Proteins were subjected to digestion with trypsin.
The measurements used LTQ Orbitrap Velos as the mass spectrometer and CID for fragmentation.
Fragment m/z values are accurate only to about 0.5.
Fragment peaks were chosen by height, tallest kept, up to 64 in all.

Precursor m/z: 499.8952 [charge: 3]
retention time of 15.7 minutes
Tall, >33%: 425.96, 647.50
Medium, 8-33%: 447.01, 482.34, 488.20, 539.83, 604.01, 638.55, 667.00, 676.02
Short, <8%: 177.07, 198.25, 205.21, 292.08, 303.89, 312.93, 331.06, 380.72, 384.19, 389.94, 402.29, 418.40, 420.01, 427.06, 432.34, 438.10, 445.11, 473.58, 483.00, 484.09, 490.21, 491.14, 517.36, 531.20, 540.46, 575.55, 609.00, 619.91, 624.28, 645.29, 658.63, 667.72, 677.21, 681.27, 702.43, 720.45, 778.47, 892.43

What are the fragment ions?
624.28: y(5), 312.93: y(5)^2, 681.27: y(6), 389.94: y(7)^2, 418.40: y(8)^2, 447.01: y(9)^2, 482.34: y(10)^2, 539.83: y(11)^2, 575.55: y(12)^2, 604.01: y(13)^2, 647.50: y(14)^2, 676.02: y(15)^2, 205.21: b(2), 420.01: b(5), 638.55: y(14)-H2O^2, 425.96: y(14)-H2O^3, 667.00: y(15)-H2O^2

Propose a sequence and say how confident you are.
FGSGADAGGPGPENHK (very high, 99%)

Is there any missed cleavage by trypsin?
There are none.

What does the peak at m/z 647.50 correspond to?
The ion at m/z 647.50 is y(14)^2, corresponding to the last 14 residues (SGADAGGPGPENHK), charge 2+.